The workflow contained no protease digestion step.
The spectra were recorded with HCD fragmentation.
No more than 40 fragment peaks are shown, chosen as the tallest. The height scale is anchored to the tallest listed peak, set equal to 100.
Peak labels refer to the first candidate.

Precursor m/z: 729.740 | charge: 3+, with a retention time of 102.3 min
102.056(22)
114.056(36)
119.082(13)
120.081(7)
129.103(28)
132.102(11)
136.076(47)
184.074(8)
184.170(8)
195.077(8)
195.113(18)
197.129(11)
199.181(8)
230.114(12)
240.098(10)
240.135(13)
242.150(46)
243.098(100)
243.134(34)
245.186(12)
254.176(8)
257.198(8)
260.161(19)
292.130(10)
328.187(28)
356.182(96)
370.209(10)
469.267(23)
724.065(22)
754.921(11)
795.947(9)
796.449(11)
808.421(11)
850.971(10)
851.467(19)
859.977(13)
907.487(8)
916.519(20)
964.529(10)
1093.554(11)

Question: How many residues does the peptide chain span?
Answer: Number of residues: 18.

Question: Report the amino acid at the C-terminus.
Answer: L/I, that is, leucine or isoleucine.

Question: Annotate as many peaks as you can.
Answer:
- 102.06: E immonium
- 114.06: b(1)+
- 132.10: y(1)+
- 136.08: Y immonium
- 242.15: y(2)-H2O+
- 243.10: b(2)+
- 243.13: y(2)-NH3+
- 257.20: internal KK
- 260.16: y(2)+
- 292.13: internal YQ
- 328.19: a(3)+
- 356.18: b(3)+
- 370.21: y(3)-H2O+
- 469.27: b(4)+
- 724.07: parent-NH3+++
- 754.92: b(13)++
- 795.95: y(13)++
- 796.45: y(13)++ iso1
- 808.42: y(6)+
- 850.97: y(14)-H2O++
- 851.47: y(14)-NH3++
- 859.98: y(14)++
- 907.49: y(7)+
- 916.52: y(15)++
- 964.53: b(16)++
- 1093.55: y(9)+

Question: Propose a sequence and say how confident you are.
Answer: (ac)-AELIQKKLQGEVEKYQQL
Conf.: 99%
Other candidates: none found

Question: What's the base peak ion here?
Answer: The m/z 243.098 peak is b(2)+, meaning the first 2 residues (AE), charge 1+.

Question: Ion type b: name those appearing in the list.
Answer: b1, b2, b3, b4, b13 and b16.

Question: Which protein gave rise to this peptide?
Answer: Prefoldin subunit 6 (Pfdn6, Q03958), residues 2 to 19.

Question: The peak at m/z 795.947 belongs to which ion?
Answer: m/z 795.947 is due to y(13)++, that is, the last 13 residues (KKLQGEVEKYQQL), charge 2+.